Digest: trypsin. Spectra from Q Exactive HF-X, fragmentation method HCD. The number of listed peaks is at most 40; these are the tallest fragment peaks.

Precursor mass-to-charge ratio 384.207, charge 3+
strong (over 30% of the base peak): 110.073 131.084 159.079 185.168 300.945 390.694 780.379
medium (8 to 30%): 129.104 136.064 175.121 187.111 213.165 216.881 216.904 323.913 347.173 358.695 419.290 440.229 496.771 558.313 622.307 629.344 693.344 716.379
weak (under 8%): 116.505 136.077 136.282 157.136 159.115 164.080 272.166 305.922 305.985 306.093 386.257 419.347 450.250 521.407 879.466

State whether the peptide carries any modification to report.
Yes, the peptide has oxidation on M9.

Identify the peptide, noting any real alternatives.
SALVSAGDM[Oxidation]KR [99%]

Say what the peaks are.
175.121 -> y1; 450.250 -> y3; 622.307 -> y5; 693.344 -> y6; 347.173 -> y6++; 780.379 -> y7; 390.694 -> y7++; 440.229 -> y8++; 496.771 -> y9++; 159.079 -> b2; 272.166 -> b3; 386.257 -> y3-CH4SO; 629.344 -> y6-CH4SO; 716.379 -> y7-CH4SO; 358.695 -> y7-CH4SO++; 131.084 -> a2; 159.115 -> internal VS-CO; 185.168 -> internal LV-CO; 187.111 -> internal VS; 213.165 -> internal LV

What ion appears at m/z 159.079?
Peak at m/z 159.079, assigned b2: the first 2 residues (SA), charge 1+.

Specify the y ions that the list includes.
y1, y3, y5, y6, y7, y8 and y9.